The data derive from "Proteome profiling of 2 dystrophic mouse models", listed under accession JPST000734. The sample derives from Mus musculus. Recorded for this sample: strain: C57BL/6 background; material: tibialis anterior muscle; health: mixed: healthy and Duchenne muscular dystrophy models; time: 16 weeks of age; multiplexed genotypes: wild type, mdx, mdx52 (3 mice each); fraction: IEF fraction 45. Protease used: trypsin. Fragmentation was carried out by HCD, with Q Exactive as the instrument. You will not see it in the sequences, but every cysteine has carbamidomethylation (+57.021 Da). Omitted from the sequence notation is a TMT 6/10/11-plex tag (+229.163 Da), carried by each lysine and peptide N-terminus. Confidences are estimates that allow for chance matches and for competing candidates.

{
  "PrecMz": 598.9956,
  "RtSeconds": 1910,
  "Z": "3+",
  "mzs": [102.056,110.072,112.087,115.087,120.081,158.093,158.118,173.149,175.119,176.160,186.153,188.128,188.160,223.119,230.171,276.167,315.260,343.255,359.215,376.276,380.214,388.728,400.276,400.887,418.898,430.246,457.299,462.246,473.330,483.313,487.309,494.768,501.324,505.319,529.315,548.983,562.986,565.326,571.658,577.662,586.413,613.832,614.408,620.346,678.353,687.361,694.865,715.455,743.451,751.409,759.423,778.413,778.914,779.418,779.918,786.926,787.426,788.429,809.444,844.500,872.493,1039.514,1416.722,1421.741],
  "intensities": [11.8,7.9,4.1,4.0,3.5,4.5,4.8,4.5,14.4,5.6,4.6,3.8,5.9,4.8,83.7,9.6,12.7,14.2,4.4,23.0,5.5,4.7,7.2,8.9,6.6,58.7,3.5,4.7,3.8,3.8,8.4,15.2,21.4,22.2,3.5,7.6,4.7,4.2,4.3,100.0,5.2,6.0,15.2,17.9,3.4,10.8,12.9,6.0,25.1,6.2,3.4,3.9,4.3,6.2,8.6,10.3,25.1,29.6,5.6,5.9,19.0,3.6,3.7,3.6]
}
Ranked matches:
1. LGTLEEM[Oxidation]RDEK, almost certain
Intensity explained: 63%
Bonds covered: 10 of 10
Measured neutral mass: 1793.965 Da
Termini: one end was not made by the enzyme
Residues the ladder does not order: none
Annotation: {"376.276": "y1", "505.319": "y2", "620.346": "y3", "388.728": "y4^2", "462.246": "y5^2", "343.255": "b1", "400.276": "b2", "501.324": "b3", "614.408": "b4", "743.451": "b5", "872.493": "b6", "487.309": "y2-18", "759.423": "y4-17", "380.214": "y4-17^2", "430.246": "y5-64^2", "483.313": "b3-18", "315.260": "a1", "473.330": "a3", "586.413": "a4", "715.455": "a5", "844.500": "a6", "577.662": "precursor-64^3", "102.056": "imm. E", "112.087": "imm. R-17", "230.171": "whole tag"}